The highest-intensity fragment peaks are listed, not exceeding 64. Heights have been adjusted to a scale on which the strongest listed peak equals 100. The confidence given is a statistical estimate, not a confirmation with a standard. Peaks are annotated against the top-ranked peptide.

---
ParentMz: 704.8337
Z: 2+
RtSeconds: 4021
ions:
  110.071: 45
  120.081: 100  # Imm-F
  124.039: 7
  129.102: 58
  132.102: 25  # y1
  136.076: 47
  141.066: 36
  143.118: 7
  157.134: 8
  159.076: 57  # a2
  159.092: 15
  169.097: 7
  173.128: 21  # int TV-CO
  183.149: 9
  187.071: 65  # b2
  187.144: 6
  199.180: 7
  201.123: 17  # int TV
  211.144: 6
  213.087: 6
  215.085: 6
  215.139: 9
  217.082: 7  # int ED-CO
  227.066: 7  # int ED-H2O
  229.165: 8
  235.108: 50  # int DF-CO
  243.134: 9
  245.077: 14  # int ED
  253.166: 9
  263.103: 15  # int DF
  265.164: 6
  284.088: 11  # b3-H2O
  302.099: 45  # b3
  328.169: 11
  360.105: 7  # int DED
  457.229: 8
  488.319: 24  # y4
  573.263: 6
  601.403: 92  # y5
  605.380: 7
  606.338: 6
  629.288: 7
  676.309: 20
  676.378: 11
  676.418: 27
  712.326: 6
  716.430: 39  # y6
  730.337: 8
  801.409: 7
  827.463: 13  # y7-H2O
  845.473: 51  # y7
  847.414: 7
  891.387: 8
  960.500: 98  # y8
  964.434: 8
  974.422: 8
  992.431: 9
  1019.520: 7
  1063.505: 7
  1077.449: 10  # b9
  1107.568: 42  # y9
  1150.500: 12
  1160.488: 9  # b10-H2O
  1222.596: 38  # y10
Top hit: GEDFDEDLRTVL 99%
Precursor mass error: +0.8 ppm
Explained intensity: 63%
Bond coverage: 9 of 11
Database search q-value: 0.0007
From protein: Cytoplasmic dynein 1 heavy chain 1 (DYNC1H1, Q14204)
Residues: 2969-2980
Species: Homo sapiens
Residues the ladder does not order: G1-E2, T10-V11

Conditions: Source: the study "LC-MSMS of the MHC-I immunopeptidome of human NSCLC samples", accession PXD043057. Species sampled: Homo sapiens. Sample details: material: lung tumor tissue; clinical group: non-small cell lung carcinoma; extract: MHC class I immunoprecipitation (W6/32), eluted peptides. There was no protease digestion in this experiment. These spectra were measured on orbitrap.